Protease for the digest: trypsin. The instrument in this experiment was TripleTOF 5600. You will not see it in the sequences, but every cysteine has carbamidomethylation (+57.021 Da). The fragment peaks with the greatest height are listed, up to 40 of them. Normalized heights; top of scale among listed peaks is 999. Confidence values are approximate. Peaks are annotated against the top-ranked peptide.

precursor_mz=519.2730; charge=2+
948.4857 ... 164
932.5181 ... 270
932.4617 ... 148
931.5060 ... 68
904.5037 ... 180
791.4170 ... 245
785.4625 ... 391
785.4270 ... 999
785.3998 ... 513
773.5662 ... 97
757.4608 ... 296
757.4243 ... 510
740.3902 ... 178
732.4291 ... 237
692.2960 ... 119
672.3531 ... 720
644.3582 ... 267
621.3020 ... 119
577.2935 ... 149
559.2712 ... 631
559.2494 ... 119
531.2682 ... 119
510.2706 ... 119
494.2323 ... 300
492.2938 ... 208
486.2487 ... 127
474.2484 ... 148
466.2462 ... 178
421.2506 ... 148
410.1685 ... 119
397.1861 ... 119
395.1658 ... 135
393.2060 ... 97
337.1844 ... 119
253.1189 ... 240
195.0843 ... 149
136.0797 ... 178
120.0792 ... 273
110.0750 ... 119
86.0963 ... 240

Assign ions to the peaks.
m/z 253.12: y2 +FS
m/z 559.27: b4
m/z 672.35: b5 +L
m/z 785.43: b6 +L
m/z 932.52: b7 +F
m/z 644.36: a5
m/z 510.27: precursor-H2O 2+
m/z 86.10: immonium L/I
m/z 120.08: immonium F

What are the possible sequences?
1) RICELLFS (confidence 98%)